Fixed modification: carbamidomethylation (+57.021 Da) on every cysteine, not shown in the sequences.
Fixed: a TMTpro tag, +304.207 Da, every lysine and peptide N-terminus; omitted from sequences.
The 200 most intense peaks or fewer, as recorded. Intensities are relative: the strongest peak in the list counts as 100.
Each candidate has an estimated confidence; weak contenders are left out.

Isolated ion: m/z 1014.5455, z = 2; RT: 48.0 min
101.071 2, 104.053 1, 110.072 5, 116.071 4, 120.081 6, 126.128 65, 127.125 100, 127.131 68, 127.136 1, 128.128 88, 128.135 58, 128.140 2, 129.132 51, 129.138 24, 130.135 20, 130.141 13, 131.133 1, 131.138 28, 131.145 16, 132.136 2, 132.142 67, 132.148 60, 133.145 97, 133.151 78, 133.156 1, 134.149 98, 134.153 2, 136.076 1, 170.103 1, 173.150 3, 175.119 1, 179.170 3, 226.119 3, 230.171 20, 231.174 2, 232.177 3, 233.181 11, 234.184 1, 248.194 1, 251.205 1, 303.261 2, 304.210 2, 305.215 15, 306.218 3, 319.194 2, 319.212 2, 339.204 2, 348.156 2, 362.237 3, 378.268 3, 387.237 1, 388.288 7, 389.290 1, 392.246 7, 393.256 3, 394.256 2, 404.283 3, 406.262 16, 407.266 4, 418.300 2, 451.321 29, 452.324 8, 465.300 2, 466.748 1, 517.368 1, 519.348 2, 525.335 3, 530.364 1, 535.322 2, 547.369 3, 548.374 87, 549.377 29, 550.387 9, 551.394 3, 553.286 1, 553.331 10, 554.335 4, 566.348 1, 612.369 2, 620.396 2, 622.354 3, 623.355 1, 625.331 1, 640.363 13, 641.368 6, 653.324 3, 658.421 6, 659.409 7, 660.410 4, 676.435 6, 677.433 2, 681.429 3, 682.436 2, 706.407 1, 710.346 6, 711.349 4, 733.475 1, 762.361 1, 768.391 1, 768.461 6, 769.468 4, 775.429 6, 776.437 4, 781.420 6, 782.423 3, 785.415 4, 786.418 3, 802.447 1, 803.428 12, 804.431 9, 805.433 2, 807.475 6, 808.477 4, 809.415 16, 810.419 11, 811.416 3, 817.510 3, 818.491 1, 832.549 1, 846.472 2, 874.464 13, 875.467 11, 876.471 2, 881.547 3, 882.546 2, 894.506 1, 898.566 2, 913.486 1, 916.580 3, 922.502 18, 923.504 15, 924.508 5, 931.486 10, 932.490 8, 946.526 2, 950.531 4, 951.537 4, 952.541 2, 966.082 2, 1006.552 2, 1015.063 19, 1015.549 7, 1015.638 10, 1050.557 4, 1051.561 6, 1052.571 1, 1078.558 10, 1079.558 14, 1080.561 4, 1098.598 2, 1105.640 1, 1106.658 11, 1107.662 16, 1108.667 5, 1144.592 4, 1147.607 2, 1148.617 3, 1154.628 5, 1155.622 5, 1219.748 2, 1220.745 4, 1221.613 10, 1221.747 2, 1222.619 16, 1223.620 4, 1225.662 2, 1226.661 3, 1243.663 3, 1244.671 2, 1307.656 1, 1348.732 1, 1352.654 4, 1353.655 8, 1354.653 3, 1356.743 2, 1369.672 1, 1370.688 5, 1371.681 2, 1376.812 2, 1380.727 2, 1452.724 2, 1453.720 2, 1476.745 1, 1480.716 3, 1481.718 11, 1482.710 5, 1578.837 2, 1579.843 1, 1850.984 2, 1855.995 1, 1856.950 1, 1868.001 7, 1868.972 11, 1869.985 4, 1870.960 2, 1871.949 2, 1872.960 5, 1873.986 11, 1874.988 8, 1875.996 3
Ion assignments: 451.321 y1, 548.374 y2, 676.435 y3, 807.475 y4, 950.531 y5, 1154.628 y7, 1225.662 y8, 406.262 b1, 553.331 b2, 640.363 b3, 803.428 b4, 874.464 b5, 931.486 b6, 1078.558 b7, 1221.613 b8, 1352.654 b9, 1480.716 b10, 530.364 y2-H2O, 658.421 y3-H2O, 659.409 y3-NH3, 535.322 b2-H2O, 622.354 b3-H2O, 785.415 b4-H2O, 378.268 a1, 525.335 a2, 612.369 a3, 775.429 a4, 846.472 a5, 1050.557 a7, 1452.724 a10, 226.119 int QP, 348.156 int GFE(me), 101.071 imm. Q, 104.053 imm. M, 120.081 imm. F, 136.076 imm. Y, 305.215 whole tag, 126.128 tag reporter, 127.125 tag reporter, 127.131 tag reporter, 127.136 tag reporter, 128.128 tag reporter, 128.135 tag reporter, 128.140 tag reporter, 129.132 tag reporter, 129.138 tag reporter, 130.135 tag reporter, 130.141 tag reporter, 131.133 tag reporter, 131.138 tag reporter, 131.145 tag reporter, 132.136 tag reporter, 132.142 tag reporter, 132.148 tag reporter, 133.145 tag reporter, 133.151 tag reporter, 133.156 tag reporter, 134.149 tag reporter, 134.153 tag reporter, 306.218 whole tag 13C, 407.266 b1 13C, 452.324 y1 13C, 549.377 y2 13C, 554.335 b2 13C, 623.355 b3-H2O 13C, 641.368 b3 13C, 660.410 y3-NH3 13C, 677.433 y3 13C, 776.437 a4 13C, 786.418 b4-H2O 13C, 804.431 b4 13C, 805.433 b4 13C2, 808.477 y4 13C, 875.467 b5 13C, 876.471 b5 13C2, 932.490 b6 13C, 951.537 y5 13C, 952.541 y5 13C2, 1155.622 y7 13C, 1453.720 a10 13C
What it could be:
* TFSYAGFE(me)MQPK (confidence 0.90)
PTMs: methylation on E8 | Mass error: +4.0 ppm | Matched intensity: 73% | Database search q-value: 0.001 | Protein's organism: Homo sapiens | Neutral mass: 2027.076 Da

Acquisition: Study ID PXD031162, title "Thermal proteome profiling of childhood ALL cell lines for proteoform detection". Taxon: Homo sapiens. Conditions of this sample: material: cells; health: childhood B cell precursor acute lymphoblastic leukemia; extract: soluble protein after heat treatment; fraction: 57. Digest: trypsin. The fragmentation method was HCD, and the measurements were made on Q Exactive HF.